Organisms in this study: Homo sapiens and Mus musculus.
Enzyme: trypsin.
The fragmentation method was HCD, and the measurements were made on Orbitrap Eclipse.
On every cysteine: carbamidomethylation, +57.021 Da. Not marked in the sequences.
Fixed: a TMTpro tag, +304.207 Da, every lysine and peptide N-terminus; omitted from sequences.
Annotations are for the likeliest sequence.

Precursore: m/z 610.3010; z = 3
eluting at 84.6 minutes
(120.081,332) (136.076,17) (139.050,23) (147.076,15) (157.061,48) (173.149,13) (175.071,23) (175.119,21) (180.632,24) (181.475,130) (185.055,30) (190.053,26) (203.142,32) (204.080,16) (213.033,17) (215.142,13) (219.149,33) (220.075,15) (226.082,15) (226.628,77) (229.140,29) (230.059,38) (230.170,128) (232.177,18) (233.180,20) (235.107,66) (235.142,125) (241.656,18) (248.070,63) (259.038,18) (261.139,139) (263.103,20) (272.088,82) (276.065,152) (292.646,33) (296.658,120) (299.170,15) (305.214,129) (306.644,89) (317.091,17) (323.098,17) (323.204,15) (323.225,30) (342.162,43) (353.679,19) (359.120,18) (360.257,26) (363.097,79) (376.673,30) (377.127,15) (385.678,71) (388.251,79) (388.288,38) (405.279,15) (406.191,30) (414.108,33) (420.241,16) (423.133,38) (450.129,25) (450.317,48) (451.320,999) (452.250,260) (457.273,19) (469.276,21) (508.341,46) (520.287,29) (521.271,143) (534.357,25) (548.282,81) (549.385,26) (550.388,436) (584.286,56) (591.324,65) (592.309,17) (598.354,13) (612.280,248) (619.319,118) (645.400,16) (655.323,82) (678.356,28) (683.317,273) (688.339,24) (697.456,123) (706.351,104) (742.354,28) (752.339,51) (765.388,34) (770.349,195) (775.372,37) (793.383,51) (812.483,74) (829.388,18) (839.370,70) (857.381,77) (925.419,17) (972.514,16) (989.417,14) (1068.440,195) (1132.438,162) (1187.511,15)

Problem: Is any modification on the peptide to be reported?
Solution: Yes, it carries oxidation on M1.

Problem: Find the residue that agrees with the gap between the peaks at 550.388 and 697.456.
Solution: The gap comes to 147.068. The residue that fits is phenylalanine (F), residue mass 147.068.

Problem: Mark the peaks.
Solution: immonium F = 120.081, internal SS-CO = 147.076, internal SS-H2O = 157.061, internal SS = 175.071, internal SC-CO = 220.075, internal SC-H2O = 230.059, internal DF-CO = 235.107, internal SC = 248.070, internal DF = 263.103, internal CD = 276.065, intact tag = 305.214, internal SCD = 363.097, internal CDF = 423.133, internal SSCD = 450.129, y1 = 451.320, b1 = 452.250, y6-H2O²⁺ = 521.271, b2-CH4SO = 548.282, y2 = 550.388, a2 = 584.286, b2 = 612.280, b3-CH4SO = 619.319, a3 = 655.323, b3 = 683.317, y3 = 697.456, b4-CH4SO = 706.351, a4 = 742.354, b4-H2O = 752.339, b4 = 770.349, b5-CH4SO = 793.383, y4 = 812.483, a5 = 829.388, b5-H2O = 839.370, b5 = 857.381, y5 = 972.514, b7-CH4SO = 1068.440, b7 = 1132.438

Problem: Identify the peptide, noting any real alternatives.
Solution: M(ox)CASSCDFVK
Probability correct: 99%

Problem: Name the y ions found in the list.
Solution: y1, y2, y3, y4 and y5.

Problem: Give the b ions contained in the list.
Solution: b1, b2, b3, b4, b5 and b7.

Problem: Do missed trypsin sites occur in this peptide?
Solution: Zero.

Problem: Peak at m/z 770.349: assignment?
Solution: The signal at m/z 770.349 is annotated b4: the first 4 residues (MCAS), charge 1+.